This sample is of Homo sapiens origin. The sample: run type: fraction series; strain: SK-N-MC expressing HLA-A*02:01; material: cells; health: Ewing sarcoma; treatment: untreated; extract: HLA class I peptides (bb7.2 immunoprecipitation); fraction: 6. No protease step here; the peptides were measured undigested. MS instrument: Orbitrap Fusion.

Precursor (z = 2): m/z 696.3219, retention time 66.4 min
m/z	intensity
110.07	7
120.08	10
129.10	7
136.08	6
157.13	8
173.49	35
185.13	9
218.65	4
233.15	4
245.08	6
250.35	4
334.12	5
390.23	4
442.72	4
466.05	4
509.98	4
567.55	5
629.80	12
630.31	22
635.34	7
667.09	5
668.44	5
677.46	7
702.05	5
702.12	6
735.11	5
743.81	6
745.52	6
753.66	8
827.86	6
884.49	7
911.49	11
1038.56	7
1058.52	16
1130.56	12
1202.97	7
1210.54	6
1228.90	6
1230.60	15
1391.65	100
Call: ALMYRLYM(+15.99)AED
Chance of being right: 0.99
Close rivals: n/a
Modified residues: oxidation on M8; Molecular formula: C61H94N14O19S2; Theoretical neutral mass: 1390.6261 Da; Precursor error: +2.3 ppm; Cleavages seen: 4 of 10; From protein: Cytochrome b5 (CYB5A, P00167); Position in protein: 124-134; Precursor neutral mass: 1390.629 Da
Identified fragments:
m/z 136.08: immonium Y
m/z 157.13: a2
m/z 185.13: b2
m/z 245.08: y2-H2O
m/z 334.12: y3
m/z 629.80: b10 2+
m/z 635.34: b5
m/z 1058.52: b8
m/z 1391.65: prec